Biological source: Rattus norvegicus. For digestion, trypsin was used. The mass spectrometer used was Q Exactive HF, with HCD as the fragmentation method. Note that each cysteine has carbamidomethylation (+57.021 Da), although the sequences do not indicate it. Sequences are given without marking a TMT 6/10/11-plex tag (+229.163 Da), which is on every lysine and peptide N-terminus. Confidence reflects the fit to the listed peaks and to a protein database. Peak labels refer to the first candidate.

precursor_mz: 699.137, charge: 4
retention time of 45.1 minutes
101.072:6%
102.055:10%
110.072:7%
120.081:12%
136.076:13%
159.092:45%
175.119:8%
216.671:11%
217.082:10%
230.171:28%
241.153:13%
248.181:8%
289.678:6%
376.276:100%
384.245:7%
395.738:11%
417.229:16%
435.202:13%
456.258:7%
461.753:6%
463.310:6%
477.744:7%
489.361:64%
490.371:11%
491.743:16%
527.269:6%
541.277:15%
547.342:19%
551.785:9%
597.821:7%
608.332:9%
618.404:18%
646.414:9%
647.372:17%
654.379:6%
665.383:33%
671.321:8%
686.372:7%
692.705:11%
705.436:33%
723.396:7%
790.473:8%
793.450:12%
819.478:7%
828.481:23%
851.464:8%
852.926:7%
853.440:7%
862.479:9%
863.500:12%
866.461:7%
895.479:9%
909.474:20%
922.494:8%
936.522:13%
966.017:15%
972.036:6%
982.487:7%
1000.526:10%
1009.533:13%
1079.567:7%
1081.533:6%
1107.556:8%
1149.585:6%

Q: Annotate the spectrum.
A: {"376.276": "y1", "489.361": "y2", "618.404": "y3", "705.436": "y4", "863.500": "y6", "828.481": "y13++", "936.522": "y15++", "972.036": "y16++", "384.245": "b2", "665.383": "b5", "851.464": "b6", "922.494": "b7", "1009.533": "b8", "852.926": "b14++", "909.474": "b15++", "966.017": "b16++", "819.478": "y13-H2O++", "647.372": "b5-H2O", "1000.526": "b17-H2O++", "1079.567": "b19-H2O++", "217.082": "int(SE)", "102.055": "immonium E", "159.092": "immonium W", "230.171": "intact tag"}

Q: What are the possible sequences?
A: GPPPSWASEPERPSILSASELK [confident]

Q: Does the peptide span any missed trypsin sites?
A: Zero.

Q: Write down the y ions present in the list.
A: y1, y2, y3, y4, y6, y13, y15 and y16.

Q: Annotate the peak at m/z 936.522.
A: Assignment for m/z 936.522: y15++, i.e. the last 15 residues (SEPERPSILSASELK), charge 2+.